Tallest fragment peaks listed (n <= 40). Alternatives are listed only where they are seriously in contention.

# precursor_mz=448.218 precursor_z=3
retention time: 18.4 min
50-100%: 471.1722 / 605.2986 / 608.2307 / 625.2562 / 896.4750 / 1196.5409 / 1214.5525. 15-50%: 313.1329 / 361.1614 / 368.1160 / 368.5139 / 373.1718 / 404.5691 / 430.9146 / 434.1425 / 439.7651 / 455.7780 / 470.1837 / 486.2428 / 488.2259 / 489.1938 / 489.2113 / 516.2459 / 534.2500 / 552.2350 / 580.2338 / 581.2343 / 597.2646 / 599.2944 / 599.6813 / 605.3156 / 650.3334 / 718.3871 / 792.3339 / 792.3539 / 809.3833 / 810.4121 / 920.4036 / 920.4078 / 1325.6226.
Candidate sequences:
#1 KEDDHLAQMQK: 0.98
PTMs: none | Elemental formula: C55H91N17O20S | Calculated mass: 1341.6347 Da | Explained intensity: 47% | Bonds covered: 6 of 10 | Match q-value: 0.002 | Measured neutral mass: 1341.632 Da
Fragment assignments: y5 at 605.3156, y6 +L at 718.3871, y10 at 1214.5525, b3 +KED at 373.1718, b5 +DH at 625.2562, b5++ at 313.1329, b7 +LA at 809.3833, b10 +QMQ at 1196.5409, y9-H2O++ at 534.2500, b4-H2O at 470.1837, b4-NH3 at 471.1722, b5-NH3 at 608.2307, b6-NH3++ at 361.1614, b7-NH3 at 792.3539, b8-NH3 at 920.4078, a5 at 597.2646

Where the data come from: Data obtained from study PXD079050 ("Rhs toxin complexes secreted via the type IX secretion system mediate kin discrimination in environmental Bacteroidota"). Organism: Chryseobacterium nematophagum. Recorded for this sample: material: culture supernatant (secreted proteins); genotype: wild type; time: overnight culture; extract: TCA precipitation. Proteolysis: trypsin. MS/MS acquired on timsTOF HT.